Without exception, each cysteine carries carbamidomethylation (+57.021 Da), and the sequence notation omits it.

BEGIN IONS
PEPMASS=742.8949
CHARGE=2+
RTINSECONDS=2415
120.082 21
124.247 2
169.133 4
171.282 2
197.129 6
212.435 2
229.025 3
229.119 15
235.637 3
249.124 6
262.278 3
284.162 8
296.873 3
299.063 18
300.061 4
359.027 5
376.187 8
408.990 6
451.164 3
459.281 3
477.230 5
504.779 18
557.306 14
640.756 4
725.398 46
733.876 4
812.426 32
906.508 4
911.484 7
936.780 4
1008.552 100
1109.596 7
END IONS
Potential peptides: {"IDFTPVSPAPSPTR": 0.99}
Modified residues: none
Theoretical neutral mass: 1483.7671 Da
Mass error: +5.5 ppm
Protein's organism: Homo sapiens
Order not fixed by the main ion series: I1-D2, P5-V6, P8-A9, P10-R14
Annotated peaks:
120.082  immonium F
169.133  internal PV-CO
197.129  internal PV
229.119  b2
249.124  internal FT
284.162  internal PVS
376.187  b3
477.230  b4
504.779  y10^2
557.306  y5
725.398  y7
812.426  y8
1008.552  y10
1109.596  y11

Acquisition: This one is from Homo sapiens. Enzyme: trypsin. The method of fragmentation was HCD.